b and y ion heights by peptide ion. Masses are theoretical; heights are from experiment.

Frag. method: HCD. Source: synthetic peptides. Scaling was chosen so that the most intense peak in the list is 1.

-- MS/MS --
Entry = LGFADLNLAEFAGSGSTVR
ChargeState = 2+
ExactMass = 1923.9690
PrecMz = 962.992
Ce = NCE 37
   mass/charge              I            ion
       171.113          0.066            b2+
       175.119          0.273            y1+
       274.187          0.051            y2+
       318.181          0.192            b3+
       375.235          0.041            y3+
       389.218          0.036            b4+
       462.267          0.042            y4+
       504.245          0.197            b5+
       519.289          0.092            y5+
       606.321          0.070            y6+
       617.329          0.045            b6+
       663.342          0.338            y7+
       731.372          0.046            b7+
       734.379          0.314            y8+
       844.456          0.028            b8+
       881.448          0.590            y9+
      1010.490          0.539           y10+
      1081.527          1.000           y11+
      1194.611          0.389           y12+
      1308.654          0.500           y13+
      1421.738          0.167           y14+
      1536.765          0.155           y15+
      1607.802          0.049           y16+

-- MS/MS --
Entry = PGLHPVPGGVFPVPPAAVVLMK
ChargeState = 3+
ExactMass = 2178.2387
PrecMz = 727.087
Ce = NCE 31
   mass/charge              I            ion
       147.113          0.040            y1+
       155.081          0.021            b2+
       268.166          0.015            b3+
       278.153          0.016            y2+
       391.237          0.009            y3+
       405.224          0.065            b4+
       406.724          0.043           b9++
       414.754          0.074           y8++
       456.259          0.101          b10++
       463.281          1.000           y9++
       490.306          0.022            y4+
       502.277          0.022            b5+
       529.793          0.154          b11++
       561.341          0.022          y11++
       578.319          0.126          b12++
       601.346          0.129            b6+
       627.853          0.011          b13++
       634.875          0.037          y12++
       660.411          0.016            y6+
       698.398          0.025            b7+
       731.448          0.034            y7+
       755.420          0.012            b8+
       812.441          0.114            b9+
       828.501          0.158            y8+
       911.510          0.408           b10+
       925.554          0.659            y9+
      1024.622          0.040           y10+
      1058.578          0.408           b11+
      1121.675          0.197           y11+
      1155.631          0.015           b12+
      1254.699          0.115           b13+

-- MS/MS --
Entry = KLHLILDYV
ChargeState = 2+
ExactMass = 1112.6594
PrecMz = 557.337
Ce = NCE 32
   mass/charge              I            ion
       118.086          0.437            y1+
       242.186          0.070            b2+
       281.150          0.615            y2+
       303.210          0.069           b5++
       359.752          0.114           b6++
       379.245          0.208            b3+
       417.266          0.530           b7++
       492.329          0.393            b4+
       498.797          0.132           b8++
       605.413          0.480            b5+
       718.497          0.237            b6+
       833.524          1.000            b7+
       996.588          0.382            b8+

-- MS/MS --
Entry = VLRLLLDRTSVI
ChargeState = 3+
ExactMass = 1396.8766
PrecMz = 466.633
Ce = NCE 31
   mass/charge              I            ion
       132.102          0.472            y1+
       213.160          0.015            b2+
       231.170          0.020            y2+
       241.676          0.007           b4++
       298.218          0.009           b5++
       369.261          0.033            b3+
       482.345          0.041            b4+
       490.324          0.048           b8++
       540.848          0.053           b9++
       575.351          0.220            y5+
       584.364          1.000          b10++
       593.369          0.071          y10++
       595.429          0.095            b5+
       633.898          0.748          b11++
       649.911          0.134          y11++
       690.378          0.118            y6+
       708.513          0.010            b6+
       803.462          0.067            y7+
       823.540          0.046            b7+
      1167.721          0.007           b10+